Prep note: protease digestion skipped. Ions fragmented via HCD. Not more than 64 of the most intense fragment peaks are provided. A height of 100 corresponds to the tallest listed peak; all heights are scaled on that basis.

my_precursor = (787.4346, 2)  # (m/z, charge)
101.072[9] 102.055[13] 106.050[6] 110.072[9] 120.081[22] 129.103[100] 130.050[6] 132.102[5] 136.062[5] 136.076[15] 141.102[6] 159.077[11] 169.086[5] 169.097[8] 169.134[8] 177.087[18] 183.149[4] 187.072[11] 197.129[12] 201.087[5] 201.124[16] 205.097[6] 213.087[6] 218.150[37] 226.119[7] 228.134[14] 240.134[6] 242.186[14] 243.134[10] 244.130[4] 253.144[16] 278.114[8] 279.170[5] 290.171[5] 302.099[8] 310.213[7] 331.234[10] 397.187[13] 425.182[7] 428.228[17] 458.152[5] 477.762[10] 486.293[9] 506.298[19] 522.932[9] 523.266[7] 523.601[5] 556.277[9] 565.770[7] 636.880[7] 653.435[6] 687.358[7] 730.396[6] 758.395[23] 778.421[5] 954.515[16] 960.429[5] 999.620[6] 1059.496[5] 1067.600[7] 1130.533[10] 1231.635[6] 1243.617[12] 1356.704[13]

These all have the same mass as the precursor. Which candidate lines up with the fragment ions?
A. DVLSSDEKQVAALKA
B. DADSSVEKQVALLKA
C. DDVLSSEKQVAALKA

B, peptide DADSSVEKQVALLKA.

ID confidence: 0.90
Peak labels: {"Q immonium": 101.072, "E immonium": 102.055, "a2+": 159.077, "b2+": 187.072, "y2-NH3+": 201.124, "y2+": 218.150, "b3+": 302.099, "y3+": 331.234, "b5-H2O+": 458.152, "b11++": 565.770, "y12++": 636.880, "parent-H2O++": 778.421, "b9+": 960.429, "y9+": 999.620, "b10+": 1059.496, "b11+": 1130.533, "b12+": 1243.617, "b13+": 1356.704}